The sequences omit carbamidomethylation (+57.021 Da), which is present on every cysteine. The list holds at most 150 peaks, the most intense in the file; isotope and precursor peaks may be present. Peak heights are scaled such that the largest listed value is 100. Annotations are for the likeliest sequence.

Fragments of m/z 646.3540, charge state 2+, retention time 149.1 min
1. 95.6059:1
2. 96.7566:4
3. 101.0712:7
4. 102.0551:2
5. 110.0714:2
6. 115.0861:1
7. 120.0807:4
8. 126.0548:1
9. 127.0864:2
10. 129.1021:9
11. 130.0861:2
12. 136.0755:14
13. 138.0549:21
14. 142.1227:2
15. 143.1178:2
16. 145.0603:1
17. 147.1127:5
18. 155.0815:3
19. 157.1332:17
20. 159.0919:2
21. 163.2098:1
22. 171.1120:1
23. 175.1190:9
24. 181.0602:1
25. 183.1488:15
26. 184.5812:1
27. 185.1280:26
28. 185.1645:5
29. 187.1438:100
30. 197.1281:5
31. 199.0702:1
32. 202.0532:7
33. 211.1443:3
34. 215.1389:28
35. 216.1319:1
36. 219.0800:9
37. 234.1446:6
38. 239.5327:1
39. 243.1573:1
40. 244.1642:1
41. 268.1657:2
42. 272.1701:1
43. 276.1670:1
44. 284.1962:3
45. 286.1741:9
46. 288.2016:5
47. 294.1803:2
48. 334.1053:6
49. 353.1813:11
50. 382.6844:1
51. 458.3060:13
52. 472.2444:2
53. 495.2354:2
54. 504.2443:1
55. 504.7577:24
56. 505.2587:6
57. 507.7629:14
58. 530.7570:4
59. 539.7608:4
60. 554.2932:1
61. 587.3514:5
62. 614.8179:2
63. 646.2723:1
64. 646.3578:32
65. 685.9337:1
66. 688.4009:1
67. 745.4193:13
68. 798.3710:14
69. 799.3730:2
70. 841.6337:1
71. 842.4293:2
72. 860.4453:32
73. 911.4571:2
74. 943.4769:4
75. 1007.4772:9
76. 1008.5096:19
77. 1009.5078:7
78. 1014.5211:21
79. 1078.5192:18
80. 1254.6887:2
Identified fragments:
* 175.1190 = y1
* 798.3710 = y7
* 911.4571 = y8
* 1008.5096 = y9
* 504.7577 = y9²⁺
* 554.2932 = y10²⁺
* 185.1280 = b2
* 284.1962 = b3
* 157.1332 = a2
* 268.1657 = internal-PIG
* 101.0712 = imm Q
* 136.0755 = imm Y
* 505.2587 = y9²⁺ 13C
* 799.3730 = y7 13C
* 1009.5078 = y9 13C
Rank 1: AIVPIGSQTSYR
Estimated probability: 0.90
Modified residues: none | Theoretical neutral mass: 1290.6932 Da | Intensity explained: 25% | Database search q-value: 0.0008 | Neutral mass: 1290.693 Da | Order taken from the database: A1-I2, G6-Y11

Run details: Source species: Trichoplax sp. H2. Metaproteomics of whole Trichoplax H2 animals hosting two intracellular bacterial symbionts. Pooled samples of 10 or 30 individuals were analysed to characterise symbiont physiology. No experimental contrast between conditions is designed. Sample conditions: material: whole animals. Cleavage enzyme: trypsin. The fragmentation method was HCD, and the measurements were made on Q Exactive.